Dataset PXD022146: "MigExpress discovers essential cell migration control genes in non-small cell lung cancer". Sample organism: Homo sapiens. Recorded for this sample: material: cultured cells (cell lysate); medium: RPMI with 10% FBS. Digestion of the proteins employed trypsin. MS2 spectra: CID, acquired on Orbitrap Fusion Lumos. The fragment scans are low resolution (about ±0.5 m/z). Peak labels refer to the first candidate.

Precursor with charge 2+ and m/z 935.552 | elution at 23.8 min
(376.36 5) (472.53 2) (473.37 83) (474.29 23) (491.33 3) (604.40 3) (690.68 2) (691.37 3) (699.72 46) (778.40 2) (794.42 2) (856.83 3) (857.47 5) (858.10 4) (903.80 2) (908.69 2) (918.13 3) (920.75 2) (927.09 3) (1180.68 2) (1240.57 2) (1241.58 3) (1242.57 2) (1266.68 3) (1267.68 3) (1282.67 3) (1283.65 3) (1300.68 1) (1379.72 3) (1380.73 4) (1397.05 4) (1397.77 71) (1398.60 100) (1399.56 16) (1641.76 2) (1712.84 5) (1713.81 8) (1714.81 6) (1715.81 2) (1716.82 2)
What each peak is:
mz,ion
473.37,y2 +PK(tmt)
1266.68,y7
491.33,b3 +(tmt)-SSS
604.40,b4 +I
691.37,b5 +S
778.40,b6 +S
1282.67,b8 +FK(tmt)
1397.77,b9 +D
699.72,b9^2
1380.73,b9-17
474.29,y2 13C
Assignment: (tmt)-SSSISSFK(tmt)DPK(tmt) (firm, 99%)
Explained intensity: 55%; Source protein: Plastin-2 (LCP1, P13796); Position in protein: 535-545; Organism: Homo sapiens; Precursor neutral mass: 1869.089 Da